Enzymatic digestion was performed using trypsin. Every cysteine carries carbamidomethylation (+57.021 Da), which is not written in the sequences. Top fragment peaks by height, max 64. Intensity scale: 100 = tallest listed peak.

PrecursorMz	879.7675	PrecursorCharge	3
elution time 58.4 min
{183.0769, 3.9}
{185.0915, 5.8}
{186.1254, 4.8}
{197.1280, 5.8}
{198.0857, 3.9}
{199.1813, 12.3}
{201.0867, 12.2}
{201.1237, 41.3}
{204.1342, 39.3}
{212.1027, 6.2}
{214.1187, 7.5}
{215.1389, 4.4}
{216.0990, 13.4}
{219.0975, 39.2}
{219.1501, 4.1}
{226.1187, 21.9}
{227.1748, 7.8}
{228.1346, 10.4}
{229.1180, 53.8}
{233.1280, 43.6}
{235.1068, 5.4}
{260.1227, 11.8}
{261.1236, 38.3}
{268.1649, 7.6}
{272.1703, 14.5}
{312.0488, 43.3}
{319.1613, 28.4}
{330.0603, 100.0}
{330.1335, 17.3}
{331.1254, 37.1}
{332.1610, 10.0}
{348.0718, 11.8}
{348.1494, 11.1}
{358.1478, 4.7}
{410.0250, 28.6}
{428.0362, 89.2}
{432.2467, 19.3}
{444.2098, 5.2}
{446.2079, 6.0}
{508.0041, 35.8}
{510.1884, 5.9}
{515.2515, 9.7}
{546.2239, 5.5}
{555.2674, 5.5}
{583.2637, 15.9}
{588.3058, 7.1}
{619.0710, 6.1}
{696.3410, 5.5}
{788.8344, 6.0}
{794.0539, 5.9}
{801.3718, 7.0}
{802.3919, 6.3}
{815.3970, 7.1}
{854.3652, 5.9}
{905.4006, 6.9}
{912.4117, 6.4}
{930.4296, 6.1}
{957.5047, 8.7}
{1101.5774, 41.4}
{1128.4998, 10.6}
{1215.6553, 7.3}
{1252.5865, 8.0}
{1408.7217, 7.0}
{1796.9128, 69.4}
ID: TASPYASYPQYGHIVNVDEIIDGK
Certainty: 90%
PTMs: none | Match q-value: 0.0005 | Order taken from the database: T1-S3, P4-Y8, P9-I14, V15-I20, G23-K24
Ion assignments: y2-H2O = 186.1254 | y2 = 204.1342 | b3 = 260.1227 | y3 = 319.1613 | y4 = 432.2467 | y10 = 1101.5774 | y16 = 1796.9128